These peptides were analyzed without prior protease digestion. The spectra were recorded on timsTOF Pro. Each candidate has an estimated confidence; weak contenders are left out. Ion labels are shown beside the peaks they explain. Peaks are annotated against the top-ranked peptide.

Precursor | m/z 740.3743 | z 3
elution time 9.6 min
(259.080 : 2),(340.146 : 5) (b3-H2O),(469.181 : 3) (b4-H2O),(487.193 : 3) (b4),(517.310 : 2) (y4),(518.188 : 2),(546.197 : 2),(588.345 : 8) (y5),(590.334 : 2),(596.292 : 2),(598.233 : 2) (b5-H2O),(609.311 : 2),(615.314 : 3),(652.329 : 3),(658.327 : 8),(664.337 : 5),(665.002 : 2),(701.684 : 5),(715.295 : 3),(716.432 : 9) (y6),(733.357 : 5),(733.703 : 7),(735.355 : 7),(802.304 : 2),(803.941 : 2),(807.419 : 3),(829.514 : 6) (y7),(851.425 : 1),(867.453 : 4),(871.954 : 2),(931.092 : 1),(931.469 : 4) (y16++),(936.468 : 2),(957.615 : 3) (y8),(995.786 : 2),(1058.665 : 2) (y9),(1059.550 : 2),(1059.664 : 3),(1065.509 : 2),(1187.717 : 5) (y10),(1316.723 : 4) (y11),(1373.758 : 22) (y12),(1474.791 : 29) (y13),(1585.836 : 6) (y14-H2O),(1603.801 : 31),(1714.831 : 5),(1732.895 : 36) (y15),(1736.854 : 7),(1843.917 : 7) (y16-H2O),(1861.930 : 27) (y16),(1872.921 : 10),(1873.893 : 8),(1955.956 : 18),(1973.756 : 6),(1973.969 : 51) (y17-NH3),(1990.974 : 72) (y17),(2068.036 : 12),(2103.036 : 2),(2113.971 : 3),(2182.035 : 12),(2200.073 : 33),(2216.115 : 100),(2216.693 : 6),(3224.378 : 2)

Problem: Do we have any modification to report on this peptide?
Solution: Negative.

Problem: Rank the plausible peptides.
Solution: EVEEEETGEETKIKARQLT (firm, 99%)

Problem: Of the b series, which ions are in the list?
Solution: b4.

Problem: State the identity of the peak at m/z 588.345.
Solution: The identity of the m/z 588.345 peak is y5: the last 5 residues (ARQLT), charge 1+.